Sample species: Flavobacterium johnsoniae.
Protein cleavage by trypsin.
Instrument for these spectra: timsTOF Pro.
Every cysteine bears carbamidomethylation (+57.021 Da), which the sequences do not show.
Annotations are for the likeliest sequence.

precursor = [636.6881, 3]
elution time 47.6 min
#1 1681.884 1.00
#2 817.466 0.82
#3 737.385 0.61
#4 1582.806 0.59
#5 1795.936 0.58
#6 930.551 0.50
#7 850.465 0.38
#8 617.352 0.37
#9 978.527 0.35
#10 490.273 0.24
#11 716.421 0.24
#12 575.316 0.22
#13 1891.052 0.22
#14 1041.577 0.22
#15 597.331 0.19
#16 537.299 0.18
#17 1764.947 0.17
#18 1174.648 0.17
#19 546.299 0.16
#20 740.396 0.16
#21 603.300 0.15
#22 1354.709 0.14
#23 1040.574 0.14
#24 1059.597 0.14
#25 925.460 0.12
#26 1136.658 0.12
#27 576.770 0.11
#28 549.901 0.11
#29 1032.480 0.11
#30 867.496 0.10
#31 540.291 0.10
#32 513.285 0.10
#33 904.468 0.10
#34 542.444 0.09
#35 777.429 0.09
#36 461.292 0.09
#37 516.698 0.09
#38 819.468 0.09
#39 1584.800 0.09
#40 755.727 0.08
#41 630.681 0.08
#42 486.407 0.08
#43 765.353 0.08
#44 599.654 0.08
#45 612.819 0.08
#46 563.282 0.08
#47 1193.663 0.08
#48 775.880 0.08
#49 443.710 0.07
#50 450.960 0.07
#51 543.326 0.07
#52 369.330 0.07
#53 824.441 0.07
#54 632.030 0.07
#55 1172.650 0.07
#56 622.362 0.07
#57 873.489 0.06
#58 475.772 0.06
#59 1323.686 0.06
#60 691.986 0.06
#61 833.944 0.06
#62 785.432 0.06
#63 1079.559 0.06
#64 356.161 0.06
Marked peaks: 537.30: b10-H2O 2+, 617.35: y5, 622.36: b6, 716.42: y6, 737.39: b7, 785.43: y14 2+, 817.47: y7, 850.47: b8, 930.55: y8, 978.53: b9, 1041.58: y9-NH3, 1174.65: b11-H2O
Best hit: KPIGPEDIQLTVDLIEK (90%)
Chemical formula: C86H146N20O28; Mass error: -10.0 ppm; Intensity explained: 35%; Precursor neutral mass: 1907.042 Da